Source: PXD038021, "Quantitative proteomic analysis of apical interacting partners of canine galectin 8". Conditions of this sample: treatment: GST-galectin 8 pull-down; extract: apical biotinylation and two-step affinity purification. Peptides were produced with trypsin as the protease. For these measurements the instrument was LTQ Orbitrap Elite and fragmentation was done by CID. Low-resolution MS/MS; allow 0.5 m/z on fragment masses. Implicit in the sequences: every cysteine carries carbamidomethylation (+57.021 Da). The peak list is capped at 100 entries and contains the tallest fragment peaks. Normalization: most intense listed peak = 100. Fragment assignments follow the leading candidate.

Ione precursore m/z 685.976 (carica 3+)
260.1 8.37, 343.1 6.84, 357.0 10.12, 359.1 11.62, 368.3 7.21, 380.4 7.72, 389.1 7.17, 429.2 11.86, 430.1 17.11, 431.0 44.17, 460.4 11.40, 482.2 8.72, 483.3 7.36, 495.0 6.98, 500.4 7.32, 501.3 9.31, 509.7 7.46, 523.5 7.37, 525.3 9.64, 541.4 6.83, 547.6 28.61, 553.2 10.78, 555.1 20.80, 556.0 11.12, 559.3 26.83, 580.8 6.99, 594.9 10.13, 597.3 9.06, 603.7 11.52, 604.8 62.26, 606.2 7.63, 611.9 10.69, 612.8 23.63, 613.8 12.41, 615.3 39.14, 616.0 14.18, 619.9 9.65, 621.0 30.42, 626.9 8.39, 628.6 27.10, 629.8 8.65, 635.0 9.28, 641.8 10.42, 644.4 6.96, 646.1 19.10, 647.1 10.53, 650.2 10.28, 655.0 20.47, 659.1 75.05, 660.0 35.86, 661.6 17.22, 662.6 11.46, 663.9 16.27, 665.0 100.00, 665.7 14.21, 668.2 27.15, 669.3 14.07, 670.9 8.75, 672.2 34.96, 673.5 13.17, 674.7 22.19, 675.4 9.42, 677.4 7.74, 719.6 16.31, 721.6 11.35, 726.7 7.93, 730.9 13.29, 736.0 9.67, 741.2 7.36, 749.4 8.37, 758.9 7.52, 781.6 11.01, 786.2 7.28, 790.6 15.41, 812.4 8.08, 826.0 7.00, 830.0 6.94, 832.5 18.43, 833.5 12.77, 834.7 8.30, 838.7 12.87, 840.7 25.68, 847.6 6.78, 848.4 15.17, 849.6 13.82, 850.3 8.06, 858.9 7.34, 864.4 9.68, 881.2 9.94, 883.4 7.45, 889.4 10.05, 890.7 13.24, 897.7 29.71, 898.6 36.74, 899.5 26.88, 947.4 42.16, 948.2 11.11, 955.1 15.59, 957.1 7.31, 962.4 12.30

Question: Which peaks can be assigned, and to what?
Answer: y(2)+ 260.1; y(3)+ 389.1; y(4)+ 460.4; y(5)+ 559.3; y(6)+ 672.2; y(7)+ 832.5; y(8)+ 947.4; y(9)++ 547.6; y(10)++ 604.8; y(11)++ 661.6; y(14)++ 840.7; y(15)++ 897.7; y(16)++ 955.1; b(6)++ 368.3; b(7)+ 848.4; b(8)+ 962.4; b(10)++ 612.8; b(12)++ 749.4; b(15)++ 898.6; y(5)-H2O+ 541.4; y(7)+ isotope 833.5; y(8)+ isotope 948.2

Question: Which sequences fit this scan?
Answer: M(+15.99)DNSRDLNM(+15.99)DCIVAEIK
How sure: 0.99
Alternative assignments: none